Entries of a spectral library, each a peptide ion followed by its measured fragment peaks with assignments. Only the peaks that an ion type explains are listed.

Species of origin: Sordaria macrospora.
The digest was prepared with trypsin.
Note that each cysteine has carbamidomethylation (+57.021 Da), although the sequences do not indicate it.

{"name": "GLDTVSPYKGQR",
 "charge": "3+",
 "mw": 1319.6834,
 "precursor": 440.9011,
 "peakList": {"136.075": [12, "imm Y"], "143.118": [1000, "a(2)"], "159.112": [11, "internal VS-28"], "171.112": [208, "b(2)"], "173.128": [68, "internal TV-28"], "175.119": [35, "y(1)"], "187.107": [38, "internal VS"], "189.087": [72, "internal DT-28"], "199.072": [58, "internal DT-18"], "201.123": [41, "internal TV"], "217.082": [134, "internal DT"], "233.128": [29, "internal PY-28"], "261.122": [11, "internal PY"], "270.145": [62, "internal TVS-18"], "286.138": [23, "b(3)"], "288.156": [14, "internal TVS"], "298.139": [157, "internal DTV-18"], "316.149": [44, "internal DTV"], "326.181": [18, "y(5)(2+)"], "360.199": [105, "y(3)"], "374.708": [218, "y(6)(2+)"], "389.215": [12, "internal PYK"], "403.181": [36, "internal DTVS"], "409.216": [21, "y(7)-18(2+)"], "418.223": [264, "y(7)(2+)"], "458.751": [24, "y(8)-18(2+)"], "467.757": [49, "y(8)(2+)"], "488.292": [97, "y(4)"], "509.275": [26, "y(9)-18(2+)"], "518.281": [67, "y(9)(2+)"], "566.790": [123, "y(10)-18(2+)"], "575.795": [276, "y(10)(2+)"], "651.357": [81, "y(5)"], "731.381": [15, "y(6)-17"], "748.408": [668, "y(6)"], "817.430": [15, "y(7)-18"], "818.410": [15, "y(7)-17"], "835.441": [515, "y(7)"], "934.507": [84, "y(8)"]}}
Chance of being right: 0.99

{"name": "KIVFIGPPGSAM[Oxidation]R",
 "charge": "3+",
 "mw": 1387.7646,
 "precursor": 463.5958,
 "peakList": {"120.081": [101, "imm F"], "127.087": [98, "internal GP-28"], "143.118": [53, "internal IG-28"], "155.081": [67, "internal GP"], "171.113": [18, "internal IG"], "175.118": [32, "y(1)"], "185.165": [27, "internal IV-28"], "213.160": [15, "internal IV"], "214.192": [16, "a(2)"], "219.150": [16, "internal VF-28"], "224.176": [11, "b(2)-18"], "247.144": [41, "internal VF"], "285.652": [15, "y(6)-64(2+)"], "317.652": [122, "y(6)(2+)"], "323.246": [14, "b(3)-18"], "329.192": [10, "y(3)-64"], "341.256": [14, "b(3)"], "360.228": [20, "internal IVF"], "416.226": [17, "y(4)-64"], "417.251": [83, "internal VFIG"], "473.246": [159, "y(5)-64"], "480.223": [38, "y(4)"], "488.323": [200, "b(4)"], "537.245": [147, "y(5)"], "570.300": [1000, "y(6)-64"], "601.407": [24, "b(5)"], "616.289": [39, "y(6)-18"], "630.432": [132, "a(6)"], "634.299": [907, "y(6)"], "640.420": [58, "b(6)-18"], "641.410": [18, "b(6)-17"], "658.431": [571, "b(6)"], "667.354": [45, "y(7)-64"], "724.370": [47, "y(8)-64"], "731.346": [286, "y(7)"], "788.367": [42, "y(8)"]}}
Chance of being right: 0.99